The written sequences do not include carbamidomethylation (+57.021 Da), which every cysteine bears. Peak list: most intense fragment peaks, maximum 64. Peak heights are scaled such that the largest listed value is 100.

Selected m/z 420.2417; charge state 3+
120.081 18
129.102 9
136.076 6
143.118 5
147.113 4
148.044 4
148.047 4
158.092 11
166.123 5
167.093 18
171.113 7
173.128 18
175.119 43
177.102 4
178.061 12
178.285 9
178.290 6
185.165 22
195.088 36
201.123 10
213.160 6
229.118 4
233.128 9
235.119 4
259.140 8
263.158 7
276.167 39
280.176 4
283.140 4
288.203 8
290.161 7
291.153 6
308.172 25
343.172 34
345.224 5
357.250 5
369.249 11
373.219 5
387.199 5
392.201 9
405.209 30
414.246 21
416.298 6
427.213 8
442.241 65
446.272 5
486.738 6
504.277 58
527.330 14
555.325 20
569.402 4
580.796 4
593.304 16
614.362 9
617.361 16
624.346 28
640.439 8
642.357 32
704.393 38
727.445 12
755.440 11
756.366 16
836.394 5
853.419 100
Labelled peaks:
y1+: 175.12
y2+: 276.17
y3+: 405.21
y4+: 504.28
y5+: 617.36
y6+: 704.39
b3+: 343.17
b4+: 442.24
b5+: 555.33
b6+: 642.36
b7+: 755.44
y1-NH3+: 158.09
y2-NH3+: 259.14
y3-H2O+: 387.20
b6-H2O+: 624.35
a4+: 414.25
a5+: 527.33
a6+: 614.36
a7+: 727.45
int IS-CO: 173.13
int VI-CO: 185.17
int IS: 201.12
int VI: 213.16
int EV: 229.12
Proposed sequence: RGEVISIVETR (0.99)
Modified residues: none
Calculated monoisotopic mass: 1257.7041 Da
Explained intensity: 56%
Bond coverage: 8 of 10
Species: Escherichia coli
Measured neutral mass: 1257.703 Da
Residues whose order the peaks leave open: R1-E3

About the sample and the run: organism=Escherichia coli. Conditions of this sample: run type: fraction series; strain: K12; material: affinity pull-down eluate from cell lysate; genotype: SPA-tagged rpoB; treatment: anti-FLAG pull-down, bait RpoB; extract: sulfo-SDA crosslinked tryptic peptides, peptide size exclusion fraction; fraction: SEC fraction 11. Proteins were subjected to digestion with trypsin. The instrument was Orbitrap Fusion Lumos.